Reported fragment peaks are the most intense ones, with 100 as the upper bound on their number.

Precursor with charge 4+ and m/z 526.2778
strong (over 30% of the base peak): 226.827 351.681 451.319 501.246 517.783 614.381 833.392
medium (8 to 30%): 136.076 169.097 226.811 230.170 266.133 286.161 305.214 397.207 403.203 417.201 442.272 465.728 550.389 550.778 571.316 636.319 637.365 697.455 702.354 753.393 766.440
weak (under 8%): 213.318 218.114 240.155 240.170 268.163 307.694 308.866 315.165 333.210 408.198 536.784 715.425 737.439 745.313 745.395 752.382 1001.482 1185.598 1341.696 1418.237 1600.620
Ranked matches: {"[+304.2071]-HEMMPAVEASTYK[+304.2071]": "99%"}
Modifications: a TMTpro tag on the N-terminus and a TMTpro tag on K13 | Formula: C80[13C]14H150N18[15N]4O27S2 | Monoisotopic mass: 2101.0833 Da | Species: Bdellovibrio bacteriovorus | Order taken from the database: E8-S10
Interpreted peaks: 451.319 y1 | 501.246 b6(2+) | 833.392 b4 | 351.681 b3(2+) | 614.381 y2 | 286.161 b2(2+) | 417.201 b4(2+) | 702.354 b3 | 465.728 b5(2+) | 136.076 immonium Y | 571.316 b2 | 550.778 b7(2+) | 397.207 int(PAVE) | 442.272 b1 | 169.097 int(PA) | 305.214 intact tag | 1001.482 b6 | 715.425 y3 | 408.198 b4-H2O(2+) | 268.163 int(PAV) | 307.694 y2(2+)

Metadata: The material is from Bdellovibrio bacteriovorus HD100. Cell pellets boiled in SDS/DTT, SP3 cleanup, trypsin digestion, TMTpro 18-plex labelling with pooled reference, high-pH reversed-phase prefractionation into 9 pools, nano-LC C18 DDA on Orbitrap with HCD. Recorded for this sample: strain: HD100 and K-12 MG1655; material: cell pellet; genotype: wild type; medium: Ca/HEPES buffer. Proteins were subjected to digestion with trypsin. Measurements were performed with Orbitrap Fusion Lumos as the instrument.